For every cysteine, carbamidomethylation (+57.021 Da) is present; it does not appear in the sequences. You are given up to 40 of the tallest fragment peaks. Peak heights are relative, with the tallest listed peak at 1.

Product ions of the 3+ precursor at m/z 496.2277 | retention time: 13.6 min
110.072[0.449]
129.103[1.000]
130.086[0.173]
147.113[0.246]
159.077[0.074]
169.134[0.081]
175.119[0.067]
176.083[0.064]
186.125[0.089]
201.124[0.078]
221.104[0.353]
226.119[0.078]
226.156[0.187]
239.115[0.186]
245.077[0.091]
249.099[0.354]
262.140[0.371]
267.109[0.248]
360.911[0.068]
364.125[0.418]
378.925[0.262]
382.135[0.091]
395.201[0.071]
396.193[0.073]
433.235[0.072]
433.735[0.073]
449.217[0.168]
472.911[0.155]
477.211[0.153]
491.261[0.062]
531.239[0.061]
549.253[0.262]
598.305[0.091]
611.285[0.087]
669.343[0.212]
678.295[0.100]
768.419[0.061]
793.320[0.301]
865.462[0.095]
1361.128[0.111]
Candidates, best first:
  EHDLAKDESAEDK, 99%
PTMs: none; Molecular formula: C60H95N17O27; Calculated mass: 1485.6583 Da; Error: +2.0 ppm; Share of listed intensity explained: 63%; Bonds covered: 7 of 12; Precursor neutral mass: 1485.661 Da; Stretches of unproven order: E1-H2, L4-K6, S9-E11
Labelled peaks:
- y1-H2O+, 129.10
- imm. H, 110.07
- b3-H2O+, 364.13
- y2+, 262.14
- b2-H2O+, 249.10
- y7+, 793.32
- y5+, 549.25
- b2+, 267.11
- y1+, 147.11
- a2+, 239.12
- y1-NH3+, 130.09
- b4-H2O+, 477.21
- y6+, 678.30
- b3+, 382.14
- DE internal, 245.08
- SA internal, 159.08
- y5-H2O+, 531.24

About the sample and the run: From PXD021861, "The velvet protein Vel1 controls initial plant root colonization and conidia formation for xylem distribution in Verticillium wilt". Organism: Verticillium dahliae JR2. Sample conditions: strain: JR2; material: vegetative mycelium; medium: potato dextrose medium; time: 72 h growth; extract: GFP-Trap affinity pull-down eluate. Protease for the digest: trypsin. The peptide ions were fragmented by HCD; the mass spectrometer was Q Exactive HF.